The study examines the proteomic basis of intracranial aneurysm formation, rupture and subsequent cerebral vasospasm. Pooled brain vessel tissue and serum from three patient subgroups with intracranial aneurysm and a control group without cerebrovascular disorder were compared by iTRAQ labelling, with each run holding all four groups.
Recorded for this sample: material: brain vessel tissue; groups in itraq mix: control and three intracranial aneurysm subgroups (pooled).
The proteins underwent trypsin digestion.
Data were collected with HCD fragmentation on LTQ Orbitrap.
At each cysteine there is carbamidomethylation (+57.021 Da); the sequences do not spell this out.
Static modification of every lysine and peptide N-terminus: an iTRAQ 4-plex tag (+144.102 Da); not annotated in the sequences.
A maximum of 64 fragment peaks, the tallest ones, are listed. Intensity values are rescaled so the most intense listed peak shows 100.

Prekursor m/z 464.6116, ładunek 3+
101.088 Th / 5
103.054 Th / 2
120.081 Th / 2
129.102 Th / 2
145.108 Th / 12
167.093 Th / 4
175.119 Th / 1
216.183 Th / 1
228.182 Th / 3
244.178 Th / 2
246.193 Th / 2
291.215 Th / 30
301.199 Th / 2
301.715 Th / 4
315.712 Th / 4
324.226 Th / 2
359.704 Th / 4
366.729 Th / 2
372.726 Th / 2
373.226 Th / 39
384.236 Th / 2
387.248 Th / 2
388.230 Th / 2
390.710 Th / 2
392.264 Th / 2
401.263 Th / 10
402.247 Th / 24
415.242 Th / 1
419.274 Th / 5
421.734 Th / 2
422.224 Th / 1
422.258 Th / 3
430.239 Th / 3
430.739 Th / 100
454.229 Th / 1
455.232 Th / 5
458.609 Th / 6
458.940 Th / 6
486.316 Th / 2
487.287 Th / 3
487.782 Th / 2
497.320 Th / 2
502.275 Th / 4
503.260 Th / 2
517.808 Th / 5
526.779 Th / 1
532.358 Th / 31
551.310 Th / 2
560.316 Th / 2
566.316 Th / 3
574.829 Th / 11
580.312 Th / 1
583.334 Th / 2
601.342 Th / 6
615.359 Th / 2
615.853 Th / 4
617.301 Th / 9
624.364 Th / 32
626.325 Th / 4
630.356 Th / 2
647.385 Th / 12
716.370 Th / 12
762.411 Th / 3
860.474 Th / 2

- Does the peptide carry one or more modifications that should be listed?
  Negative.

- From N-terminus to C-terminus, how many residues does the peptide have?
  8 residues long.

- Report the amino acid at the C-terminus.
  Residue: lysine (K).

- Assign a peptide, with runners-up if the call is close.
  VNKDDIQK
Assignment confidence: high
Other candidates: none

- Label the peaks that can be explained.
  145.108	whole tag
216.183	a1
244.178	b1
291.215	y1
315.712	b3^2
373.226	b4^2
387.248	internal NK
388.230	internal KD
401.263	y2-H2O
402.247	y2-NH3
419.274	y2
421.734	b5-H2O^2
422.224	b5-NH3^2
430.739	b5^2
458.609	parent-H2O^3
458.940	parent-NH3^3
487.287	b6^2
502.275	internal NKD
503.260	internal KDD
517.808	y6^2
532.358	y3
551.310	b7^2
566.316	y7-NH3^2
574.829	y7^2
617.301	internal NKDD
630.356	y4-NH3
647.385	y4
762.411	y5
860.474	b5

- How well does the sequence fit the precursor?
  The calculated m/z is 464.6121, so the error is -1.1 ppm.

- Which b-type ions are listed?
  b1, b3, b4, b5, b6 and b7.

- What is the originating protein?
  Myosin-10 (MYH10, P35580), residues 71 to 78 (not unique: other genes encoding it, 1).

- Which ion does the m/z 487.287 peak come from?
  Assignment for m/z 487.287: b6^2, i.e. the first 6 residues (VNKDDI), charge 2+.